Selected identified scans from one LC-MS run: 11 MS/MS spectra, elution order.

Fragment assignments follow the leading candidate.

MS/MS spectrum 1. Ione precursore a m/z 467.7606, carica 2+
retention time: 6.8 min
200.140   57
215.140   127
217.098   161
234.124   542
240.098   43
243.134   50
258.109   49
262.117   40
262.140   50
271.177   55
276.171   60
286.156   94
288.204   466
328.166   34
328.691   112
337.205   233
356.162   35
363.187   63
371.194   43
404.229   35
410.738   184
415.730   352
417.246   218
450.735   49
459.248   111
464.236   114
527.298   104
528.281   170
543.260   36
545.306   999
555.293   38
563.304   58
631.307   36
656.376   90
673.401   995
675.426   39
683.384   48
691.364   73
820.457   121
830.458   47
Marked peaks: 288.20: y2 +LR, 417.25: y3 +E, 545.31: y4 +Q, 673.40: y5 +K, 337.21: y5++, 410.74: y6++ +F, 262.12: b2 +NF, 271.18: y2-NH3, 527.30: y4-H2O, 528.28: y4-NH3, 656.38: y5-NH3, 328.69: y5-NH3++, 234.12: a2, 459.25: prec-NH3++, 215.14: int(EL-CO), 240.10: int(QE-H2O), 243.13: int(EL), 258.11: int(QE), 276.17: int(FK), 371.19: int(QEL), 404.23: int(FKQ)
Best hit: NFKQELR
Estimated probability: 99%

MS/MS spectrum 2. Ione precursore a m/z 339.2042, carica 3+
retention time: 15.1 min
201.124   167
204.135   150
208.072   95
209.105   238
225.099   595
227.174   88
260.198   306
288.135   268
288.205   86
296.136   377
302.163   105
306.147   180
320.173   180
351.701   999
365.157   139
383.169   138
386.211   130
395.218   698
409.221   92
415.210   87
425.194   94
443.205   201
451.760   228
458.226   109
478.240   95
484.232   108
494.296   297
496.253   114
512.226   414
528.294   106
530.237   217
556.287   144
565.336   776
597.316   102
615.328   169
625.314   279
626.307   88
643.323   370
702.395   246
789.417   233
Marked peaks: 260.20: y2 +IK, 204.14: y3++ +F, 494.30: y4 +S, 565.34: y5 +A, 702.40: y6 +H, 351.70: y6++, 395.22: y7++ +S, 451.76: y8++ +L, 227.17: b2 +IL, 386.21: y7-H2O++, 201.12: int(LS), 209.11: int(HA), 225.10: int(SH), 288.14: int(ASF-H2O), 296.14: int(SHA), 306.15: int(ASF), 383.17: int(SHAS), 409.22: int(LSHA), 443.21: int(HASF)
Best hit: ILSHASFIK
Estimated probability: 99%

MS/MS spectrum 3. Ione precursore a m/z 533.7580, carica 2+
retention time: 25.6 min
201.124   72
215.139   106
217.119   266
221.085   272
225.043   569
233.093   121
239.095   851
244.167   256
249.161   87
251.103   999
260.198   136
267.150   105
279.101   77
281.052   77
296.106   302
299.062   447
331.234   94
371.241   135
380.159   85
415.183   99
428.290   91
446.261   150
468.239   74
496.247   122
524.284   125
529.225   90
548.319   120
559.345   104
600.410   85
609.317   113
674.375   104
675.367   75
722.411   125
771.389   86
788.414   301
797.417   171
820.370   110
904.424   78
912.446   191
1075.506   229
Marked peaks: 260.20: y2 +IK, 331.23: y3 +A, 446.26: y4 +D, 559.35: y5 +I, 674.38: y6 +D, 788.41: y7 +N, 279.10: b2 +DY, 771.39: y7-NH3, 251.10: a2, 415.18: int(DIDA)
Best hit: DYNDIDAIK
Estimated probability: 99%

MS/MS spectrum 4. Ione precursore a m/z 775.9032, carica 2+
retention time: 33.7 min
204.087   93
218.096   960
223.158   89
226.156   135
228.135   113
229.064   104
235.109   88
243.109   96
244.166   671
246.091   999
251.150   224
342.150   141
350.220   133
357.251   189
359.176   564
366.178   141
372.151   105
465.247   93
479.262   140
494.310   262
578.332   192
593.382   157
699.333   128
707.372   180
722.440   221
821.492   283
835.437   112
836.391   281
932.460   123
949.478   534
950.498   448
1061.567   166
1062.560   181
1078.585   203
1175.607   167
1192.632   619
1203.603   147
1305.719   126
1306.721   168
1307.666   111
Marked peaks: 244.17: y2 +PK, 357.25: y3 +L, 494.31: y4 +H, 593.38: y5 +V, 821.49: y7 +VE, 1078.59: y9 +QE, 1192.63: y10 +N, 1305.72: y11 +I, 246.09: b2 +NM, 359.18: b3 +I, 226.16: y2-H2O, 1061.57: y9-NH3, 1175.61: y10-NH3, 229.06: b2-NH3, 342.15: b3-NH3, 218.10: a2, 223.16: int(HL-CO), 228.14: int(IN), 243.11: int(NQ), 251.15: int(HL), 350.22: int(VHL), 366.18: int(EVH), 372.15: int(NQE), 465.25: int(VEVH), 479.26: int(EVHL), 1306.72: y11 M+1
Best hit: NMINQEVEVHLPK
Estimated probability: 99%

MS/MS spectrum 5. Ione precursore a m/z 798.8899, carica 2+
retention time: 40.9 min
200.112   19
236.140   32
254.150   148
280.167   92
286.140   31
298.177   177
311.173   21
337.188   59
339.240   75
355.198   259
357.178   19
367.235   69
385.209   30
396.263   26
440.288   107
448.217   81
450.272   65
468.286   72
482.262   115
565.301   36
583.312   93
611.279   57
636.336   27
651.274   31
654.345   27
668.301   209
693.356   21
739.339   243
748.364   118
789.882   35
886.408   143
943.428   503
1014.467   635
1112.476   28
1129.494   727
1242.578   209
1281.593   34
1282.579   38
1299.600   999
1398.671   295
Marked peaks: 448.22: y4, 611.28: y5 +Y, 668.30: y6 +G, 739.34: y7 +A, 886.41: y8 +F, 943.43: y9 +G, 1014.47: y10 +A, 1129.49: y11 +D, 1242.58: y12 +L, 1299.60: y13 +G, 1398.67: y14 +V, 748.36: y15++ +P, 298.18: b3 +TPV, 355.20: b4 +G, 468.29: b5 +L, 583.31: b6 +D, 654.35: b7 +A, 651.27: y6-NH3, 1112.48: y11-NH3, 1281.59: y13-H2O, 1282.58: y13-NH3, 280.17: b3-H2O, 337.19: b4-H2O, 450.27: b5-H2O, 565.30: b6-H2O, 636.34: b7-H2O, 693.36: b8-H2O, 440.29: a5, 789.88: prec-H2O++, 254.15: int(PVG), 286.14: int(GLD), 357.18: int(GLDA), 367.24: int(PVGL), 385.21: int(VGLD), 482.26: int(PVGLD)
Best hit: TPVGLDAGFAGYGTDR
Estimated probability: 99%

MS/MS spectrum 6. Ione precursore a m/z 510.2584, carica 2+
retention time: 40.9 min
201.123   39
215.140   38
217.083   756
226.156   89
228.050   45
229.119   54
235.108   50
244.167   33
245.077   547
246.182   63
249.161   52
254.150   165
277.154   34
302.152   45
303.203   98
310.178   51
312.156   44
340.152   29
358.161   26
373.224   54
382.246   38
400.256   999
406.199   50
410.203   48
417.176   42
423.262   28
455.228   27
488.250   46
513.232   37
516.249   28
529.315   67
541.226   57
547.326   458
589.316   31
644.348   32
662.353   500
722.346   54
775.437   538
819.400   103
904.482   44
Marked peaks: 246.18: y2 +VK, 303.20: y3 +G, 400.26: y4 +P, 547.33: y5 +F, 662.35: y6 +D, 775.44: y7 +L, 904.48: y8 +E, 245.08: b2 +DE, 358.16: b3 +L, 382.25: y4-H2O, 644.35: y6-H2O, 340.15: b3-H2O, 217.08: a2, 201.12: int(LD-CO), 229.12: int(LD), 254.15: int(PGV), 302.15: int(FPG), 417.18: int(DFPG)
Best hit: DELDFPGVK
Estimated probability: 99%

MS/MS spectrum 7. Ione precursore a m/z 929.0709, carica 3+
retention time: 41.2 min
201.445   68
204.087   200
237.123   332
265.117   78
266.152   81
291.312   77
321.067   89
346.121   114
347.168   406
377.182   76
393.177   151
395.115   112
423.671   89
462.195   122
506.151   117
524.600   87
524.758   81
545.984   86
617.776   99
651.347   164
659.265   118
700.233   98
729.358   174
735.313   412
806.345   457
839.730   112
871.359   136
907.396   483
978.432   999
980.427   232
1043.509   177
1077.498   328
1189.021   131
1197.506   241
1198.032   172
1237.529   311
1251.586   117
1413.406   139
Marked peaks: 347.17: y3 +GDR, 462.20: y4 +D, 735.31: y6 +C[Carbamidomethyl]I, 806.35: y7 +A, 907.40: y8 +T, 978.43: y9 +A, 1077.50: y10 +V, 1237.53: y11 +C[Carbamidomethyl], 265.12: b2 +TY, 393.18: b3 +Q, 729.36: b7, 1043.51: b11, 237.12: a2, 266.15: int(PPA), 321.07: int(C[Carbamidomethyl]C[Carbamidomethyl]), 346.12: int(C[Carbamidomethyl]GQ), 506.15: int(C[Carbamidomethyl]C[Carbamidomethyl]GQ)
Best hit: TYQPPAAGSAVC[Carbamidomethyl]C[Carbamidomethyl]GQC[Carbamidomethyl]VATAC[Carbamidomethyl]IDGDR
Estimated probability: 90%

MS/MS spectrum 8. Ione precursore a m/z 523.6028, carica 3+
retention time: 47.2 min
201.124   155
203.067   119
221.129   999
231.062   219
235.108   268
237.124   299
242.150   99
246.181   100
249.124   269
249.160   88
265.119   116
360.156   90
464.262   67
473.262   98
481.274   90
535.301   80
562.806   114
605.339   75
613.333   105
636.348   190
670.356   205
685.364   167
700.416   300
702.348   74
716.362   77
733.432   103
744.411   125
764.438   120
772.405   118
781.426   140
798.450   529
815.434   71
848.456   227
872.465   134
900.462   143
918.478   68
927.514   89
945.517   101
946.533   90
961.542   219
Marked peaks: 246.18: y2 +VK, 605.34: y5 +DML, 733.43: y6 +K, 848.46: y7 +D, 961.54: y8 +L, 481.27: y8++, 562.81: y9++ +Y, 613.33: y10++ +T, 231.06: b2 +DD, 203.07: a2
Best hit: DDLTYLDKDMLVK
Estimated probability: 99%
Another precursor seems to contribute: DFETFYKTAAFAR (3+), giving 464.26: y4, 535.30: y5, 636.35: y6, 927.51: y8

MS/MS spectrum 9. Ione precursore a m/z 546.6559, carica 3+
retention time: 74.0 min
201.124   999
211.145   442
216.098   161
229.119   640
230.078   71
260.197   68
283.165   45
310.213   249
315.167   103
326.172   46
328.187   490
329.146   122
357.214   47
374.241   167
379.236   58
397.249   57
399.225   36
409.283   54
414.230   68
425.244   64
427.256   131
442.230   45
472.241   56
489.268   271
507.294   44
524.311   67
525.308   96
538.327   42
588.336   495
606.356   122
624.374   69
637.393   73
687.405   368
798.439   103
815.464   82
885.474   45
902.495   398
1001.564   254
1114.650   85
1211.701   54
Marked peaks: 260.20: y2 +LK, 374.24: y3 +N, 489.27: y4 +D, 588.34: y5 +V, 687.41: y6 +V, 815.46: y7 +Q, 902.50: y8 +S, 1001.56: y9 +V, 1114.65: y10 +L, 1211.70: y11 +P, 606.36: y11++, 229.12: b2 +DL, 328.19: b3 +V, 427.26: b4 +V, 524.31: b5 +P, 637.39: b6 +L, 357.21: y3-NH3, 472.24: y4-NH3, 798.44: y7-NH3, 885.47: y8-NH3, 201.12: a2, 211.15: int(PL), 216.10: int(SQ), 230.08: int(DN), 310.21: int(VPL), 315.17: int(VSQ), 329.15: int(VDN), 409.28: int(LVVP), 442.23: int(QVVD), 525.31: int(PLVSQ), 624.37: int(PLVSQV)
Best hit: DLVVPLVSQVVDNLK
Estimated probability: 99%

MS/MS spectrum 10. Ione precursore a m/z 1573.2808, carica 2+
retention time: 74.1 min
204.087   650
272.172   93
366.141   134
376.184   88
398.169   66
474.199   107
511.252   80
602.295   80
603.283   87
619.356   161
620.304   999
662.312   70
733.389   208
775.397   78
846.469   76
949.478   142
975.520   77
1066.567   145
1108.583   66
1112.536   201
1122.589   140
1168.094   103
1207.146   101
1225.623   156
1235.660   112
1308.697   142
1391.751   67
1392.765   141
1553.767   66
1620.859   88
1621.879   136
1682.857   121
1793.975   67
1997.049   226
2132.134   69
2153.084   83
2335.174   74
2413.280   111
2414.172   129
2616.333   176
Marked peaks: 272.17: y2 +PR, 619.36: y5 +SFL, 949.48: y8 +SQD, 1112.54: y9 +Y, 1225.62: y10 +I, 2153.08: y20
Best hit: ELSYNIDSAGVGGTVEQTVIYSQDSFLPR
Estimated probability: 90%

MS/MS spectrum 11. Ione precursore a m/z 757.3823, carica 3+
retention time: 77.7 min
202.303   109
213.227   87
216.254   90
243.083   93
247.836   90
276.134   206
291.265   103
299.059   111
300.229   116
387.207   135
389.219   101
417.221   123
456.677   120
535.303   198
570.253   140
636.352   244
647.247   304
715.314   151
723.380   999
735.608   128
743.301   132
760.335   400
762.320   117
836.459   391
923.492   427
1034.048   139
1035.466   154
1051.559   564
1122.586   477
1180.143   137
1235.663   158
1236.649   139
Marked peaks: 535.30: y5, 636.35: y6 +T, 723.38: y7 +S, 836.46: y8 +I, 923.49: y9 +S, 1051.56: y10 +Q, 1122.59: y11 +A, 1235.66: y12 +L, 647.25: b6, 760.34: b7 +I, 1035.47: b9 +FQ, 743.30: b7-NH3, 276.13: int(FQ), 389.22: int(IFQ)
Best hit: VC[Carbamidomethyl]DTGNIFQLAQSISTFAAAR
Estimated probability: 99%

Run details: Sampled organism(s): Galleria mellonella. Sample conditions: material: saliva; time: larva; medium: beeswax. Proteolysis was carried out with trypsin. The mass spectrometer was Q Exactive HF.